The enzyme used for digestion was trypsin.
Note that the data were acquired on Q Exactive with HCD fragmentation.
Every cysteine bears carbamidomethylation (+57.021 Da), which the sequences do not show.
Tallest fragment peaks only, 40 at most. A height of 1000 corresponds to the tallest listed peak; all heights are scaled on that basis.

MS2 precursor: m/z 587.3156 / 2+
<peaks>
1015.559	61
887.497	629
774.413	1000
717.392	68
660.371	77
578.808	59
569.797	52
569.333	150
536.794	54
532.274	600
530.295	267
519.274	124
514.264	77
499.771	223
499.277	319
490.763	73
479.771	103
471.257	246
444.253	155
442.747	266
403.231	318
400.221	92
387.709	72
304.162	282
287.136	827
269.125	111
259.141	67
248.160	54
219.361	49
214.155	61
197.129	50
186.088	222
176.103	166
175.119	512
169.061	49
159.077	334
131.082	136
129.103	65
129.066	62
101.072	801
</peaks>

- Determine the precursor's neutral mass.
  From (m/z − 1.00728) × 2 we get 1172.617 Da.

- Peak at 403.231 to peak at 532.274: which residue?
  Taking the difference yields 129.043, in agreement with glutamate (E), residue mass 129.043.

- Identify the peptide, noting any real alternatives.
  TGQIK[GG]EVER (99%)

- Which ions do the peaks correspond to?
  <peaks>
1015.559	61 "y_7"
887.497	629 "y_6"
774.413	1000 "y_5"
717.392	68 "unassigned"
660.371	77 "unassigned"
578.808	59 "precursor-17^2"
569.797	52 "unassigned"
569.333	150 "unassigned"
536.794	54 "y_8^2"
532.274	600 "y_4"
530.295	267 "unassigned"
519.274	124 "unassigned"
514.264	77 "y_4-18"
499.771	223 "y_7-17^2"
499.277	319 "y_7-18^2"
490.763	73 "unassigned"
479.771	103 "unassigned"
471.257	246 "internal K[GG]EV"
444.253	155 "y_6^2"
442.747	266 "unassigned"
403.231	318 "y_3"
400.221	92 "b_4"
387.709	72 "y_5^2"
304.162	282 "y_2"
287.136	827 "b_3"
269.125	111 "b_3-18"
259.141	67 "a_3"
248.160	54 "unassigned"
219.361	49 "unassigned"
214.155	61 "unassigned"
197.129	50 "unassigned"
186.088	222 "internal GQ"
176.103	166 "unassigned"
175.119	512 "y_1"
169.061	49 "unassigned"
159.077	334 "b_2"
131.082	136 "a_2"
129.103	65 "unassigned"
129.066	62 "unassigned"
101.072	801 "immonium Q"
</peaks>